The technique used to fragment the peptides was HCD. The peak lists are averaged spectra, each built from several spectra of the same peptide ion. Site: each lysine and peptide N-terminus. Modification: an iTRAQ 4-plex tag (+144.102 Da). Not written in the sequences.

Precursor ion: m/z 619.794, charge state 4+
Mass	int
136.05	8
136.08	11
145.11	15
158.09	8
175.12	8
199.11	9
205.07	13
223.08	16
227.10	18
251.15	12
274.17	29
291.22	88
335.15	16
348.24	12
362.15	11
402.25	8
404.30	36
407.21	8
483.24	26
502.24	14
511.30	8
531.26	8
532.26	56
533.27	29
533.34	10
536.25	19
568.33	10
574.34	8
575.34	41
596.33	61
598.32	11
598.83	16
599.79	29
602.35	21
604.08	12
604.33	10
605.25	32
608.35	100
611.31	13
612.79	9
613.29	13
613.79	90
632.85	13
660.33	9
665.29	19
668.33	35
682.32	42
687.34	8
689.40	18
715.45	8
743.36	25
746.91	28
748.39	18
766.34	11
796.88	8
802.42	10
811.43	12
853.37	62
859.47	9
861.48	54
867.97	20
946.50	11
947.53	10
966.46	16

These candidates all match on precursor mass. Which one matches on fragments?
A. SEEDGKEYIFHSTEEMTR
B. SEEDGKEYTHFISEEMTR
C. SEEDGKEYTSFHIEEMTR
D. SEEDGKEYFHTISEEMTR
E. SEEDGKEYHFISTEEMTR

SEEDGKEYHFISTEEMTR, listed as E. A count of matched b and y ions gives 9 for A, 7 for B, 7 for C, 9 for D and 11 for E.

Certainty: secure
Fragment annotation:
- 136.08: imm. Y
- 145.11: cleaved tag
- 158.09: y_1-17
- 175.12: y_1
- 407.21: y_3
- 532.26: b_7(2+)
- 536.25: y_4
- 605.25: b_4
- 613.79: b_8(2+)
- 665.29: y_5
- 682.32: b_9(2+)
- 766.34: y_6
- 853.37: y_7
- 966.46: y_8